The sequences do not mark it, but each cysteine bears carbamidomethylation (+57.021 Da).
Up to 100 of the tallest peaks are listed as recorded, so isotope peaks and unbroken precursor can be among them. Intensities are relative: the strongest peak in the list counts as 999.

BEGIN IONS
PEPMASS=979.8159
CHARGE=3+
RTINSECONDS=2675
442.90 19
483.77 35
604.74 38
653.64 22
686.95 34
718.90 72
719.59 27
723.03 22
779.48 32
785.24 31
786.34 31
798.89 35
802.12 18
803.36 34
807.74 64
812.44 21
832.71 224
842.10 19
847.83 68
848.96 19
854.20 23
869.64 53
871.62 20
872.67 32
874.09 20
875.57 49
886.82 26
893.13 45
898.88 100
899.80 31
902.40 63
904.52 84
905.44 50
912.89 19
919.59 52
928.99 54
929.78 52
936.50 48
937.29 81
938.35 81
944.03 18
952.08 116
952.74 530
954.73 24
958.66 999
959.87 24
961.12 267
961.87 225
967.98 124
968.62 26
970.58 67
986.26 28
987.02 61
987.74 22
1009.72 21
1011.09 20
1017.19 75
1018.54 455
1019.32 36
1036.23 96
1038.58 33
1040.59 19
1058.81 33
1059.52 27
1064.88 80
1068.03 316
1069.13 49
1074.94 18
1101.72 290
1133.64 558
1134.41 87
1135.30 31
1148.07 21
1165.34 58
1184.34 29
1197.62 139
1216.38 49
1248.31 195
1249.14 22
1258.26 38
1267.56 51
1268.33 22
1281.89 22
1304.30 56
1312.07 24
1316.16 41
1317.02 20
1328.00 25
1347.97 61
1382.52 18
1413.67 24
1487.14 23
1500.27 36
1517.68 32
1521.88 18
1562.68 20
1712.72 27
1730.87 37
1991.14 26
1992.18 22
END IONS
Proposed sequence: EIAETKMVDLNAADVEAAMRM(ox)VEGTAR
Confidence: more likely than not
Close rivals: EIAETKMVDLNAADVEAAM(ox)RMVEGTAR - less likely
Too few site-determining ions to place the modification firmly.
Protein: Large ribosomal subunit protein uL11 (rplK, A0A2T5IJA7)
Protein positions: 107-133
Precursor neutral mass: 2936.426 Da
Fragment matches (first sequence):
y13++ 718.90
y7 779.48
b7 803.36
y23+++ 832.71
b8 902.40
y17++ 904.52
b18++ 936.50
y26+++ 937.29
y18-H2O++ 952.08
y18++ 961.12
y19++ 1018.54
y20++ 1068.03
y21++ 1133.64
y22++ 1197.62
y23++ 1248.31
b23++ 1267.56

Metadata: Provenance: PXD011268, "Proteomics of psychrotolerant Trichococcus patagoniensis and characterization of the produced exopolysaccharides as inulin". The material is from Trichococcus patagoniensis. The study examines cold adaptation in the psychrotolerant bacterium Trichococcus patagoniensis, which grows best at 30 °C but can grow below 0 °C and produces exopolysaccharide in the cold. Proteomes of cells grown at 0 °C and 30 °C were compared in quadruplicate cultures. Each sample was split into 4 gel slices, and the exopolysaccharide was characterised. Conditions of this sample: strain: DSM 18806T; material: cells; treatment: growth at 0 °C; extract: French press lysate, in-gel tryptic digest; fraction: gel slice d. Peptides were produced with trypsin as the protease. Mass spectrometer LTQ Orbitrap, fragmentation CID. Expect fragment mass errors of up to 0.5 m/z.